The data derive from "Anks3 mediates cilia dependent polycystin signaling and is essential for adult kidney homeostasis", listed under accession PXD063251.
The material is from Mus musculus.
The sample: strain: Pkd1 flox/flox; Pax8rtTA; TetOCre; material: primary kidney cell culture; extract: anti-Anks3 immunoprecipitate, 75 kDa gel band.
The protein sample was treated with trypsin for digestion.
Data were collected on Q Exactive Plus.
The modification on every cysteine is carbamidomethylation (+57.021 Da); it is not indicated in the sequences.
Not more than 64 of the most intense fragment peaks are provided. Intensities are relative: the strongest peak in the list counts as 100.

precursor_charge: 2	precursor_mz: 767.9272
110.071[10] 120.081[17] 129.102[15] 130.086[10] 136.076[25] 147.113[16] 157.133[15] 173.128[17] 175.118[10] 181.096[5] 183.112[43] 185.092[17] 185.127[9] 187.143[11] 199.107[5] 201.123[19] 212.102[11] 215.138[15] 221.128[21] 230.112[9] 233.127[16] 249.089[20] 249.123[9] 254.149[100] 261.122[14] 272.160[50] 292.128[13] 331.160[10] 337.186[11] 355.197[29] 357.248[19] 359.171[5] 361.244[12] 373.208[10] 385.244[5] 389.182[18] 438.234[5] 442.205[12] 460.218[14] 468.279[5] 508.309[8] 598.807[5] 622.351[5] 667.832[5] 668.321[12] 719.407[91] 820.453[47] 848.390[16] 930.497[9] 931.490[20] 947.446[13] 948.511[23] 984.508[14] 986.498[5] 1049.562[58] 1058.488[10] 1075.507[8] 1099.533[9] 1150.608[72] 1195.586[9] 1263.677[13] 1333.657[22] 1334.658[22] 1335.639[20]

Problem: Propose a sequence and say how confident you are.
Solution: LSALTTQTPNFTIK (very high)

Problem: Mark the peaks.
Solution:
- 120.081: imm. F
- 129.102: y1-H2O
- 130.086: y1-NH3
- 147.113: y1
- 157.133: int. AL-CO
- 173.128: a2
- 181.096: int. TP-H2O
- 183.112: b2-H2O
- 185.127: int. AL
- 187.143: int. LT-CO
- 199.107: int. TP
- 201.123: b2
- 212.102: int. PN
- 215.138: int. LT
- 221.128: int. FT-CO
- 230.112: int. TQ
- 249.123: int. FT
- 254.149: b3-H2O
- 272.160: b3
- 331.160: int. TTQ
- 357.248: a4
- 359.171: int. PNF
- 361.244: y3
- 373.208: int. SALT
- 385.244: b4
- 460.218: int. TPNF
- 468.279: b5-H2O
- 508.309: y4
- 622.351: y5
- 719.407: y6
- 820.453: y7
- 930.497: y8-H2O
- 931.490: y8-NH3
- 948.511: y8
- 1049.562: y9
- 1150.608: y10

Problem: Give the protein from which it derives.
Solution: MICAL-like protein 2 (Micall2, Q3TN34), residues 620 to 633.

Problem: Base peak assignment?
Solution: m/z 254.149 is b3-H2O: the first 3 residues (LSA), charge 1+ after loss of water.

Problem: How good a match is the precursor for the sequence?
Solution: Calc. m/z 767.9274, error -0.3 ppm.

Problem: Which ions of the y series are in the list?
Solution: y1, y3, y4, y5, y6, y7, y8, y9 and y10.